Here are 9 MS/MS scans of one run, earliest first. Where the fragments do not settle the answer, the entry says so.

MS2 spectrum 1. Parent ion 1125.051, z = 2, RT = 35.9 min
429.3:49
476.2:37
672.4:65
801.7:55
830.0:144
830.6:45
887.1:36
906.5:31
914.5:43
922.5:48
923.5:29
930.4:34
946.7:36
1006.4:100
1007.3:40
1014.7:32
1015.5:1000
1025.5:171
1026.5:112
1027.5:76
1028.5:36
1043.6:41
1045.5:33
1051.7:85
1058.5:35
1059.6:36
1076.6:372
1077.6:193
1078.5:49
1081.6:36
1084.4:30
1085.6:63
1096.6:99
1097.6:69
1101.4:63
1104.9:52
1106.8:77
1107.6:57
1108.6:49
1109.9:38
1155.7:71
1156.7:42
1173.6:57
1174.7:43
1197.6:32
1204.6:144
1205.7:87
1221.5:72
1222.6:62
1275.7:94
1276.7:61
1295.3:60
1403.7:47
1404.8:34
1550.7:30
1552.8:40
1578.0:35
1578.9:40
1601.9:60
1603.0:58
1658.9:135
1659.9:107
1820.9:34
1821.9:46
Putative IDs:
- GYP(ox)GSIGPTGAAGAP(ox)GPHGSVGPAGK | medium, 70%
- none of these | very low, 30%
Explained peaks:
429.3:49 "y5"
476.2:37 "none"
672.4:65 "y8"
801.7:55 "none"
830.0:144 "y20^2"
830.6:45 "none"
887.1:36 "none"
906.5:31 "y10"
914.5:43 "none"
922.5:48 "none"
923.5:29 "none"
930.4:34 "none"
946.7:36 "none"
1006.4:100 "none"
1007.3:40 "none"
1014.7:32 "none"
1015.5:1000 "y24^2"
1025.5:171 "none"
1026.5:112 "none"
1027.5:76 "none"
1028.5:36 "none"
1043.6:41 "none"
1045.5:33 "b12"
1051.7:85 "none"
1058.5:35 "y12-18"
1059.6:36 "none"
1076.6:372 "y12"
1077.6:193 "y12 iso1"
1078.5:49 "none"
1081.6:36 "none"
1084.4:30 "none"
1085.6:63 "none"
1096.6:99 "y25^2"
1097.6:69 "none"
1101.4:63 "none"
1104.9:52 "none"
1106.8:77 "none"
1107.6:57 "none"
1108.6:49 "none"
1109.9:38 "none"
1155.7:71 "b14-18"
1156.7:42 "b14-18 iso1"
1173.6:57 "b14"
1174.7:43 "b14 iso1"
1197.6:32 "none"
1204.6:144 "y14"
1205.7:87 "y14 iso1"
1221.5:72 "none"
1222.6:62 "none"
1275.7:94 "y15"
1276.7:61 "y15 iso1"
1295.3:60 "none"
1403.7:47 "y17"
1404.8:34 "y17 iso1"
1550.7:30 "none"
1552.8:40 "none"
1578.0:35 "none"
1578.9:40 "none"
1601.9:60 "y19"
1603.0:58 "y19 iso1"
1658.9:135 "y20"
1659.9:107 "y20 iso1"
1820.9:34 "b21"
1821.9:46 "b21 iso1"

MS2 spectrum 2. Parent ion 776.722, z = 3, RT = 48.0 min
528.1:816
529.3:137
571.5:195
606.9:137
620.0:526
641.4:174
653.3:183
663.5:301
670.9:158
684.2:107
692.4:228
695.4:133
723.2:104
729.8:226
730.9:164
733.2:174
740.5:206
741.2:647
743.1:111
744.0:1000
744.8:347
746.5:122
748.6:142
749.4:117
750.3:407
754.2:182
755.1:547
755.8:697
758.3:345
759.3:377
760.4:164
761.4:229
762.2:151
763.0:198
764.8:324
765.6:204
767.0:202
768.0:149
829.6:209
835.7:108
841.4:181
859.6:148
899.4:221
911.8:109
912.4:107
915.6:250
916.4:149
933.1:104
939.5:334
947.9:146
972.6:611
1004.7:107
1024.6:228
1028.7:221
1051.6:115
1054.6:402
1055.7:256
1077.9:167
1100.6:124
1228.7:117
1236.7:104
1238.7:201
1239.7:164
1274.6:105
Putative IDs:
- IRENM(cam)ASLQSSPQHQELFR | very low, 35%
- (cam)-IRENMASLQSSPQHQELFR | very low, 20%
- IRE(cam)NMASLQSSPQHQELFR | very low, 15%
- none of these | very low, 30%
Explained peaks, assuming the first:
528.1:816 "y8^2"
529.3:137 "none"
571.5:195 "y9^2"
606.9:137 "none"
620.0:526 "none"
641.4:174 "none"
653.3:183 "none"
663.5:301 "none"
670.9:158 "none"
684.2:107 "none"
692.4:228 "y5"
695.4:133 "none"
723.2:104 "none"
729.8:226 "none"
730.9:164 "none"
733.2:174 "none"
740.5:206 "none"
741.2:647 "none"
743.1:111 "none"
744.0:1000 "none"
744.8:347 "none"
746.5:122 "none"
748.6:142 "none"
749.4:117 "none"
750.3:407 "b13^2"
754.2:182 "none"
755.1:547 "none"
755.8:697 "none"
758.3:345 "none"
759.3:377 "none"
760.4:164 "none"
761.4:229 "none"
762.2:151 "none"
763.0:198 "none"
764.8:324 "none"
765.6:204 "none"
767.0:202 "none"
768.0:149 "none"
829.6:209 "y6"
835.7:108 "none"
841.4:181 "b7-18"
859.6:148 "b7"
899.4:221 "none"
911.8:109 "none"
912.4:107 "none"
915.6:250 "none"
916.4:149 "none"
933.1:104 "none"
939.5:334 "none"
947.9:146 "none"
972.6:611 "b8"
1004.7:107 "none"
1024.6:228 "none"
1028.7:221 "none"
1051.6:115 "none"
1054.6:402 "y8"
1055.7:256 "y8 iso1"
1077.9:167 "b18^2"
1100.6:124 "b9"
1228.7:117 "y10"
1236.7:104 "none"
1238.7:201 "none"
1239.7:164 "none"
1274.6:105 "b11"

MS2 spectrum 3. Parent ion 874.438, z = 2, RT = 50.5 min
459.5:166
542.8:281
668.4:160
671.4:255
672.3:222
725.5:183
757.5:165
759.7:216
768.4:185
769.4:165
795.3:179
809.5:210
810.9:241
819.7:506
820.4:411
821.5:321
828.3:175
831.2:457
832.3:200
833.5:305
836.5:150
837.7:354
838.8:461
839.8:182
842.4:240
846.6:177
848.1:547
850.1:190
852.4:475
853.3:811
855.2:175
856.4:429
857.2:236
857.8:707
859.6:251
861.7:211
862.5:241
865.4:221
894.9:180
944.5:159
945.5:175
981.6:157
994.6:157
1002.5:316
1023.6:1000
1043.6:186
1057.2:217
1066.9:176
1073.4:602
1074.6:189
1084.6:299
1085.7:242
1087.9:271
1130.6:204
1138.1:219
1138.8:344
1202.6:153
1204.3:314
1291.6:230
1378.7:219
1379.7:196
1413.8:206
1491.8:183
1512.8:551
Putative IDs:
- K(cam)ALSSMGANYSSYLAK | very low, 20%
- (cam)-KALSSMGANYSSYLAK | very low, 15%
- none of these | medium, 65%
Explained peaks, assuming the first:
459.5:166 "none"
542.8:281 "none"
668.4:160 "y6"
671.4:255 "none"
672.3:222 "none"
725.5:183 "none"
757.5:165 "none"
759.7:216 "none"
768.4:185 "none"
769.4:165 "none"
795.3:179 "none"
809.5:210 "none"
810.9:241 "none"
819.7:506 "none"
820.4:411 "none"
821.5:321 "none"
828.3:175 "none"
831.2:457 "y7"
832.3:200 "y7 iso1"
833.5:305 "none"
836.5:150 "none"
837.7:354 "none"
838.8:461 "none"
839.8:182 "none"
842.4:240 "none"
846.6:177 "none"
848.1:547 "none"
850.1:190 "none"
852.4:475 "none"
853.3:811 "none"
855.2:175 "none"
856.4:429 "none"
857.2:236 "none"
857.8:707 "none"
859.6:251 "none"
861.7:211 "none"
862.5:241 "none"
865.4:221 "prec-18^2"
894.9:180 "none"
944.5:159 "none"
945.5:175 "none"
981.6:157 "none"
994.6:157 "none"
1002.5:316 "none"
1023.6:1000 "none"
1043.6:186 "none"
1057.2:217 "none"
1066.9:176 "none"
1073.4:602 "y10"
1074.6:189 "y10 iso1"
1084.6:299 "none"
1085.7:242 "none"
1087.9:271 "none"
1130.6:204 "none"
1138.1:219 "none"
1138.8:344 "none"
1202.6:153 "none"
1204.3:314 "y11"
1291.6:230 "y12"
1378.7:219 "y13"
1379.7:196 "y13 iso1"
1413.8:206 "none"
1491.8:183 "y14"
1512.8:551 "none"

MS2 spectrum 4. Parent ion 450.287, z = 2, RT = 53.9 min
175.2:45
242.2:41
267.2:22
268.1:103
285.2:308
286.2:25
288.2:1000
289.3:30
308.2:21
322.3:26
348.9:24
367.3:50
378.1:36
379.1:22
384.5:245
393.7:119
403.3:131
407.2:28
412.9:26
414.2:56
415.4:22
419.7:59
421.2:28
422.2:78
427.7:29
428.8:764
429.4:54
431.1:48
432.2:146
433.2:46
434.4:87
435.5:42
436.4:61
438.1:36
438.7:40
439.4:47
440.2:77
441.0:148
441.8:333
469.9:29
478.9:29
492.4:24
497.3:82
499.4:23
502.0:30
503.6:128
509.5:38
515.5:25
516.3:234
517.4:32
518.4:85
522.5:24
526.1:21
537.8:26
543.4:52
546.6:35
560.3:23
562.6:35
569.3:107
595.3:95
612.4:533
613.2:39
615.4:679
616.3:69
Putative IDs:
- LK(carb)VLDLR | fairly high, 85%
- none of these | very low, 15%
Theoretical neutral mass: 898.5600 Da | Cleavages seen: 6 of 6
Explained peaks:
175.2:45 "y1"
242.2:41 "none"
267.2:22 "b2-18"
268.1:103 "b2-17"
285.2:308 "b2"
286.2:25 "none"
288.2:1000 "y2"
289.3:30 "none"
308.2:21 "none"
322.3:26 "none"
348.9:24 "none"
367.3:50 "b3-17"
378.1:36 "none"
379.1:22 "none"
384.5:245 "none"
393.7:119 "y6^2"
403.3:131 "y3"
407.2:28 "none"
412.9:26 "none"
414.2:56 "none"
415.4:22 "none"
419.7:59 "none"
421.2:28 "none"
422.2:78 "none"
427.7:29 "none"
428.8:764 "none"
429.4:54 "none"
431.1:48 "none"
432.2:146 "none"
433.2:46 "none"
434.4:87 "none"
435.5:42 "none"
436.4:61 "none"
438.1:36 "none"
438.7:40 "none"
439.4:47 "none"
440.2:77 "none"
441.0:148 "none"
441.8:333 "none"
469.9:29 "none"
478.9:29 "none"
492.4:24 "none"
497.3:82 "b4"
499.4:23 "none"
502.0:30 "none"
503.6:128 "none"
509.5:38 "none"
515.5:25 "none"
516.3:234 "y4"
517.4:32 "y4 iso1"
518.4:85 "none"
522.5:24 "none"
526.1:21 "none"
537.8:26 "none"
543.4:52 "none"
546.6:35 "none"
560.3:23 "none"
562.6:35 "none"
569.3:107 "none"
595.3:95 "b5-17"
612.4:533 "b5"
613.2:39 "b5 iso1"
615.4:679 "y5"
616.3:69 "y5 iso1"

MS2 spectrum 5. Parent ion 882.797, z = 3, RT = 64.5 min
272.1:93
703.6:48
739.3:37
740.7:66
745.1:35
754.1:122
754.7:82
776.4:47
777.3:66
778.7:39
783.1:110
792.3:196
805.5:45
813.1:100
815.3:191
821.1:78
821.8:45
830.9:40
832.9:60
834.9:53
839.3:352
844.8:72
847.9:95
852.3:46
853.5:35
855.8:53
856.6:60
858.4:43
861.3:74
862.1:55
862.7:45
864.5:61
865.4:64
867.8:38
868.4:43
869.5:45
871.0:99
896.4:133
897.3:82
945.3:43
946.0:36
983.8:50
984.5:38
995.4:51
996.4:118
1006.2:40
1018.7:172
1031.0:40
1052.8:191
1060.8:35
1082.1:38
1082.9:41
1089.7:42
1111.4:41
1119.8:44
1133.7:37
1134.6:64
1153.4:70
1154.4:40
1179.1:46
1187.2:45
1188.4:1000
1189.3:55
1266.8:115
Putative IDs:
- VDQSILTGESVSVIK(cam)HTDPVPDPR | very low, 15%
- VDQSILTGESVSVIKH(cam)TDPVPDPR | very low, 15%
- none of these | medium, 70%
Explained peaks, assuming the first:
272.1:93 "y2"
703.6:48 "none"
739.3:37 "none"
740.7:66 "none"
745.1:35 "none"
754.1:122 "b21^3"
754.7:82 "none"
776.4:47 "none"
777.3:66 "y7-18"
778.7:39 "none"
783.1:110 "none"
792.3:196 "none"
805.5:45 "none"
813.1:100 "none"
815.3:191 "none"
821.1:78 "none"
821.8:45 "none"
830.9:40 "none"
832.9:60 "none"
834.9:53 "none"
839.3:352 "none"
844.8:72 "none"
847.9:95 "none"
852.3:46 "none"
853.5:35 "none"
855.8:53 "none"
856.6:60 "none"
858.4:43 "none"
861.3:74 "none"
862.1:55 "none"
862.7:45 "none"
864.5:61 "none"
865.4:64 "none"
867.8:38 "none"
868.4:43 "none"
869.5:45 "none"
871.0:99 "none"
896.4:133 "y8"
897.3:82 "y8 iso1"
945.3:43 "none"
946.0:36 "none"
983.8:50 "none"
984.5:38 "none"
995.4:51 "none"
996.4:118 "y18^2"
1006.2:40 "none"
1018.7:172 "none"
1031.0:40 "none"
1052.8:191 "y19^2"
1060.8:35 "none"
1082.1:38 "b20^2"
1082.9:41 "none"
1089.7:42 "none"
1111.4:41 "none"
1119.8:44 "none"
1133.7:37 "none"
1134.6:64 "none"
1153.4:70 "none"
1154.4:40 "none"
1179.1:46 "none"
1187.2:45 "none"
1188.4:1000 "b22^2"
1189.3:55 "none"
1266.8:115 "none"

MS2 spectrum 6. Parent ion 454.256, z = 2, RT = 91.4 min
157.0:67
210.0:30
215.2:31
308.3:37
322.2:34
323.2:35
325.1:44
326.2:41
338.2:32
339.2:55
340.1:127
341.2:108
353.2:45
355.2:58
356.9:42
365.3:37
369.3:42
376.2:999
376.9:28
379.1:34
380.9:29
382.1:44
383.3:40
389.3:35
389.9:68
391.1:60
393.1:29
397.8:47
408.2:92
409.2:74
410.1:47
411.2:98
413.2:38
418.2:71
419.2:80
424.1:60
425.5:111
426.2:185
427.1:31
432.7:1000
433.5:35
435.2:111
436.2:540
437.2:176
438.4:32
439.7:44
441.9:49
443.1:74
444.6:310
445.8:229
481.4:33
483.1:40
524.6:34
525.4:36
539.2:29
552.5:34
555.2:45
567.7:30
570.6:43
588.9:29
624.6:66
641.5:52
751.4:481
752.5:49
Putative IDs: none found

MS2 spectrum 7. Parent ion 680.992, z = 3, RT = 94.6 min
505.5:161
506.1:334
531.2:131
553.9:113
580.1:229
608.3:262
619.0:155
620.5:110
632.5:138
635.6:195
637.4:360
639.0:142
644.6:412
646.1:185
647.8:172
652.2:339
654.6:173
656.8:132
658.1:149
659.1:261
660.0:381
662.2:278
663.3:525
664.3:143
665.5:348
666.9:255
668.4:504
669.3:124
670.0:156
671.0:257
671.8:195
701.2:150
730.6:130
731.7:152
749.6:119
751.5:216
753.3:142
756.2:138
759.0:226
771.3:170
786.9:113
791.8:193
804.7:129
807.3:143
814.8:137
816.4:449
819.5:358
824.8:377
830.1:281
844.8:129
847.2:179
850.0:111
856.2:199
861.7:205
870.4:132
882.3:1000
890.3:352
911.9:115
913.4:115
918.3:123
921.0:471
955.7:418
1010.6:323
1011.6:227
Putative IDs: unknown

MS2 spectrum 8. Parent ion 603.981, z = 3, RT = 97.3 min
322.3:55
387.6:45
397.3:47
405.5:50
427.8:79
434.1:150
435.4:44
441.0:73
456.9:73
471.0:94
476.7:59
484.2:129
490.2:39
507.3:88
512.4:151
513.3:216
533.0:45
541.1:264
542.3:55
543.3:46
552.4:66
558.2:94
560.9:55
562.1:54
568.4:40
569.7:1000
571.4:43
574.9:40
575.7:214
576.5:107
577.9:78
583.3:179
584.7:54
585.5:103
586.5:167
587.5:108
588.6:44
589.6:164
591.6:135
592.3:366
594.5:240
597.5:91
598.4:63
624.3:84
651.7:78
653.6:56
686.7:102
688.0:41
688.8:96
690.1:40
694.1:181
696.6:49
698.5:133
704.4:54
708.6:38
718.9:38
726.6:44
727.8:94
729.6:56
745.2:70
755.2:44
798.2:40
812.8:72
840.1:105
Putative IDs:
- (carb)-FVVHGLTTGEQYIFR | very low, 35%
- none of these | medium, 65%
Explained peaks:
322.3:55 "y2"
387.6:45 "none"
397.3:47 "none"
405.5:50 "none"
427.8:79 "none"
434.1:150 "none"
435.4:44 "none"
441.0:73 "none"
456.9:73 "none"
471.0:94 "none"
476.7:59 "none"
484.2:129 "none"
490.2:39 "none"
507.3:88 "y8^2"
512.4:151 "none"
513.3:216 "none"
533.0:45 "none"
541.1:264 "none"
542.3:55 "none"
543.3:46 "none"
552.4:66 "none"
558.2:94 "y9^2"
560.9:55 "none"
562.1:54 "none"
568.4:40 "none"
569.7:1000 "none"
571.4:43 "none"
574.9:40 "none"
575.7:214 "none"
576.5:107 "none"
577.9:78 "none"
583.3:179 "b5"
584.7:54 "none"
585.5:103 "none"
586.5:167 "none"
587.5:108 "none"
588.6:44 "none"
589.6:164 "none"
591.6:135 "none"
592.3:366 "none"
594.5:240 "none"
597.5:91 "none"
598.4:63 "none"
624.3:84 "none"
651.7:78 "none"
653.6:56 "none"
686.7:102 "none"
688.0:41 "none"
688.8:96 "b12^2"
690.1:40 "none"
694.1:181 "none"
696.6:49 "none"
698.5:133 "none"
704.4:54 "none"
708.6:38 "none"
718.9:38 "none"
726.6:44 "none"
727.8:94 "none"
729.6:56 "none"
745.2:70 "none"
755.2:44 "none"
798.2:40 "none"
812.8:72 "none"
840.1:105 "none"

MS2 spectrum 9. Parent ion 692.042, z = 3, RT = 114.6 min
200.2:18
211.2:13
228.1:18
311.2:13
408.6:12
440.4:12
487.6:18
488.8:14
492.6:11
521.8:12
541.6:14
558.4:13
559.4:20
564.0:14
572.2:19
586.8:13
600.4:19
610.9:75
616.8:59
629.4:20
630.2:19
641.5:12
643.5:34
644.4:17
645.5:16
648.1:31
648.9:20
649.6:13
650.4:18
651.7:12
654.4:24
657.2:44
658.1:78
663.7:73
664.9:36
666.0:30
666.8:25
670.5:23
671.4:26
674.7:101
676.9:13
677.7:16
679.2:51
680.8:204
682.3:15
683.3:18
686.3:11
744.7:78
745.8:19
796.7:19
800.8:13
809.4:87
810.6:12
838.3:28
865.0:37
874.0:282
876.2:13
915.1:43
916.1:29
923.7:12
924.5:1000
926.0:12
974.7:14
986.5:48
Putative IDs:
- NLTEEMAGLDEIIVK(cam)LTK | very low, 25%
- NLTEEMAGLD(cam)EIIVKLTK | very low, 5%
- none of these | medium, 70%
Explained peaks, assuming the first:
200.2:18 "none"
211.2:13 "none"
228.1:18 "none"
311.2:13 "none"
408.6:12 "none"
440.4:12 "none"
487.6:18 "none"
488.8:14 "none"
492.6:11 "none"
521.8:12 "none"
541.6:14 "none"
558.4:13 "none"
559.4:20 "none"
564.0:14 "none"
572.2:19 "none"
586.8:13 "none"
600.4:19 "none"
610.9:75 "none"
616.8:59 "none"
629.4:20 "none"
630.2:19 "none"
641.5:12 "none"
643.5:34 "y11^2"
644.4:17 "none"
645.5:16 "none"
648.1:31 "none"
648.9:20 "none"
649.6:13 "none"
650.4:18 "none"
651.7:12 "none"
654.4:24 "none"
657.2:44 "none"
658.1:78 "none"
663.7:73 "none"
664.9:36 "none"
666.0:30 "none"
666.8:25 "none"
670.5:23 "none"
671.4:26 "none"
674.7:101 "none"
676.9:13 "none"
677.7:16 "none"
679.2:51 "y12^2"
680.8:204 "none"
682.3:15 "none"
683.3:18 "none"
686.3:11 "none"
744.7:78 "y13^2"
745.8:19 "none"
796.7:19 "none"
800.8:13 "none"
809.4:87 "y14^2"
810.6:12 "none"
838.3:28 "none"
865.0:37 "none"
874.0:282 "y15^2"
876.2:13 "none"
915.1:43 "y16-18^2"
916.1:29 "none"
923.7:12 "none"
924.5:1000 "y16^2"
926.0:12 "none"
974.7:14 "none"
986.5:48 "none"

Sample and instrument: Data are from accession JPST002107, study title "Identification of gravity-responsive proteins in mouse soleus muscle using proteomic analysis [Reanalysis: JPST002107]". The sample comes from Mus musculus. Sample conditions: strain: C57BL/6J; material: soleus muscle; treatment: hindlimb unloading. Protease for the digest: trypsin. The instrument used was LTQ Orbitrap Elite. Fragment masses are of low resolution, good to about 0.5 m/z.